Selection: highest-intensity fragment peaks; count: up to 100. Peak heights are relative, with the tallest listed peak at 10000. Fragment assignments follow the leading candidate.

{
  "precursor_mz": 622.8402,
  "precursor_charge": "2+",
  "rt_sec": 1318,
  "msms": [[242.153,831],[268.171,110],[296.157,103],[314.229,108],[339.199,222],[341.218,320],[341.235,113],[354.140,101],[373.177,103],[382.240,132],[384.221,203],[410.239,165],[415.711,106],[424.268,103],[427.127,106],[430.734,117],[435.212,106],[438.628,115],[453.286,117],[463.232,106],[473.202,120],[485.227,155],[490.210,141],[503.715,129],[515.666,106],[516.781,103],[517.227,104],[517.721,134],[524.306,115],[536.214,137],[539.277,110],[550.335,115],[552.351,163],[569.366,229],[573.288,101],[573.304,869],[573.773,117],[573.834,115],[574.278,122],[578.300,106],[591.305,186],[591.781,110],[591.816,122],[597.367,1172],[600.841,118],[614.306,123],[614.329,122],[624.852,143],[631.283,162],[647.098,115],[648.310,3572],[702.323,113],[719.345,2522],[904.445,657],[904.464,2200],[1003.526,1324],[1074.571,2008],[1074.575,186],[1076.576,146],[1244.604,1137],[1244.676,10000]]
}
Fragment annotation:
648.31 y6
719.35 y7
904.46 y8
1003.53 y9
1074.57 y10
573.30 y11²⁺
242.15 b3
341.22 b4
597.37 b6
631.28 y6-NH3
702.32 y7-NH3
339.20 b7-NH3²⁺
614.33 prec-NH3²⁺
1244.68 prec
Candidate peptides:
1) VAAVK[+57.0215]APGFGDR	90%
Mods: carbamidomethylation on K5
Formula: C55H89N17O16
Error: -1.2 ppm
Explained intensity: 77%
Bonds covered: 6 of 11
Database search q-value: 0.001
From protein: Chaperonin GroEL (groEL, B8H163)
Residues: 273-284
Species: Caulobacter vibrioides

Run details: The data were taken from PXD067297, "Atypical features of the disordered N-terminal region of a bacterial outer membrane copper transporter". Organism of origin: Caulobacter vibrioides NA1000. Experimental condition: strain: NA1000; medium: PYE. The proteins underwent trypsin digestion. Data were collected on timsTOF Pro.